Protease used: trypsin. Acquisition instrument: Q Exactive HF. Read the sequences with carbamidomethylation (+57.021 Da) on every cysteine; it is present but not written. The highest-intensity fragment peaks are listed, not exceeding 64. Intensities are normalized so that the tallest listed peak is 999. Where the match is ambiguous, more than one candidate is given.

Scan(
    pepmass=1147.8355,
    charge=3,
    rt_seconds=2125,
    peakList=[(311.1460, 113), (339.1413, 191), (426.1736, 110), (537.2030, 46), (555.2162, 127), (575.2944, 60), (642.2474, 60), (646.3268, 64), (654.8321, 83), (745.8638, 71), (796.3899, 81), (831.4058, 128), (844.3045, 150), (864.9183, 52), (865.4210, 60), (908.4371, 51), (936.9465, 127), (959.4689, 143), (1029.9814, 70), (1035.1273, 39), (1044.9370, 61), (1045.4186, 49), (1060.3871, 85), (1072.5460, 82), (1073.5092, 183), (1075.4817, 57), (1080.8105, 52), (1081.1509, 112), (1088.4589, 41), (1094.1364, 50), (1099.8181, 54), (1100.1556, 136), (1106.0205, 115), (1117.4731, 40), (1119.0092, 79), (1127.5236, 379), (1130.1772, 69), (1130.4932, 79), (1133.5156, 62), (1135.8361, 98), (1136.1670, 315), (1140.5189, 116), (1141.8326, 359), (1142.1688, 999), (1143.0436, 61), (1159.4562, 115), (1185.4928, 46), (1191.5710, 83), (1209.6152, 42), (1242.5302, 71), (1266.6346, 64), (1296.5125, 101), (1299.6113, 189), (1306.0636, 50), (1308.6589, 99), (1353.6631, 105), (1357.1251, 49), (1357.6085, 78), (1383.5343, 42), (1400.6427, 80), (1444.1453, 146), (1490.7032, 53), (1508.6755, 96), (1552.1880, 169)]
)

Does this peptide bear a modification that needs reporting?
None.

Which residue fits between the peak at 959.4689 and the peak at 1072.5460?
The residue matching the gap of 113.0771 is leucine or isoleucine (L/I), residue mass 113.0841.

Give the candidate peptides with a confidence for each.
GSGHSESSDSEVHSWGSHTHSGHIQGQAGSQQR [high]

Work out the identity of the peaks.
- 311.15: a4
- 339.14: b4
- 426.17: b5
- 537.20: b6-H2O
- 555.22: b6
- 575.29: y5
- 642.25: b7
- 646.33: y6
- 745.86: y14^2
- 796.39: y15^2
- 831.41: y8
- 844.30: b9
- 864.92: y16^2
- 865.42: y16^2 iso1
- 908.44: y17^2
- 936.95: y18^2
- 959.47: y9
- 1029.98: y19^2
- 1044.94: b20^2
- 1060.39: b11
- 1072.55: y10
- 1073.51: y20^2
- 1080.81: y30^3
- 1081.15: y30^3 iso1
- 1088.46: b21^2
- 1099.82: y31^3
- 1100.16: y31^3 iso1
- 1133.52: y21-NH3^2
- 1141.83: prec-H2O^3
- 1142.17: prec-NH3^3
- 1159.46: b12
- 1185.49: b23^2
- 1191.57: y22^2
- 1209.62: y11
- 1266.63: y12
- 1296.51: b13
- 1299.61: y24^2
- 1306.06: b25^2
- 1353.66: y13
- 1357.13: y25^2
- 1383.53: b14
- 1400.64: y26^2
- 1444.15: y27^2
- 1490.70: y14
- 1508.68: y28^2
- 1552.19: y29^2